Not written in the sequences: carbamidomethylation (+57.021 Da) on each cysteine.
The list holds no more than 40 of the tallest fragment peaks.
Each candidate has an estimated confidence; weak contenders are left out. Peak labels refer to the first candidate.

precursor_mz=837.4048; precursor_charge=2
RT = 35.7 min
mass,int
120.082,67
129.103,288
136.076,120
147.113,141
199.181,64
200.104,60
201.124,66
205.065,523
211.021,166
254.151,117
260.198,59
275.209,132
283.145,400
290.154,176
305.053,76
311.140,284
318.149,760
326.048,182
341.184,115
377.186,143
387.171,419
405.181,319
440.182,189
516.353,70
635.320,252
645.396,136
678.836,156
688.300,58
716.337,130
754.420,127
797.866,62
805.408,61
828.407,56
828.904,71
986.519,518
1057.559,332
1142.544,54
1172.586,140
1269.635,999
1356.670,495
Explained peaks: 129.103 y1-H2O, 147.113 y1, 201.124 internal LS, 205.065 b2, 254.151 b3-CH4SO, 275.209 y2, 290.154 a3, 318.149 b3, 341.184 b4-CH4SO, 377.186 a4, 387.171 b4-H2O, 405.181 b4, 516.353 y5, 635.320 y12(2+), 645.396 y6, 678.836 y13(2+), 688.300 b7, 805.408 p-CH4SO(2+), 828.407 p-H2O(2+), 828.904 p-NH3(2+), 986.519 y9, 1057.559 y10, 1172.586 y11, 1269.635 y12, 1356.670 y13
Peptide: M(ox)GLSPDAPEDEAGIKK
Confidence: confident, 99%
Alternatives: none close
Mods: oxidation on M1
Elemental formula: C70H116N18O27S
Theoretical neutral mass: 1672.7978 Da
Share of listed intensity explained: 76%
Cleavages seen: 10 of 15
Species: Homo sapiens

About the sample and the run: The sample was taken from Homo sapiens. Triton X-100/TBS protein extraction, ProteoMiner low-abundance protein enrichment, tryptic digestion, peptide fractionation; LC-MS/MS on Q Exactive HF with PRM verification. Sample details: material: bladder tissue; method: LC-MS/MS, Q Exactive HF. Fragmentation used: HCD.